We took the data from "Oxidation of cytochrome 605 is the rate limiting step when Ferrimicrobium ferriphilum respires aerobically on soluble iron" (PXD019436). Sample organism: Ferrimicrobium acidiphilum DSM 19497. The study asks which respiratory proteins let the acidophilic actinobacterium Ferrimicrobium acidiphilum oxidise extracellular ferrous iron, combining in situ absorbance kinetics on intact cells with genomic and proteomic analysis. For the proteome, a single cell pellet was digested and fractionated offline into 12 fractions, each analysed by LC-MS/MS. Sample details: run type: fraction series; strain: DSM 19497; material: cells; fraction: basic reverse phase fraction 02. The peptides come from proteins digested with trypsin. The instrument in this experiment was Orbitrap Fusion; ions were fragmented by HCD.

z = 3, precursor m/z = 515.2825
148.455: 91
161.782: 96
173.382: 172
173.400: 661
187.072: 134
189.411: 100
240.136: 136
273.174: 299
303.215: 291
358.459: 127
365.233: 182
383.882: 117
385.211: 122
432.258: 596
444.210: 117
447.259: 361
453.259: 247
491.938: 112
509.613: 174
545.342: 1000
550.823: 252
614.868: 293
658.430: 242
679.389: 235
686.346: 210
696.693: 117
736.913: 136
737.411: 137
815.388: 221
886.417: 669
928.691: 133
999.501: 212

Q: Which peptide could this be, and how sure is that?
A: ADEKIEQ(deam)AIIEKR - high

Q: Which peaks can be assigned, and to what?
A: 545.342 [y4+]; 886.417 [b8+]; 432.258 [y3+]; 273.174 [y4++]; 614.868 [y10++]; 303.215 [y2+]; 550.823 [y9++]; 453.259 [y11+++]; 658.430 [y5+]; 679.389 [y11++]; 815.388 [b7+]; 999.501 [b9+]; 365.233 [y6++]; 509.613 [precursor-NH3+++]; 187.072 [b2+]; 444.210 [b4+]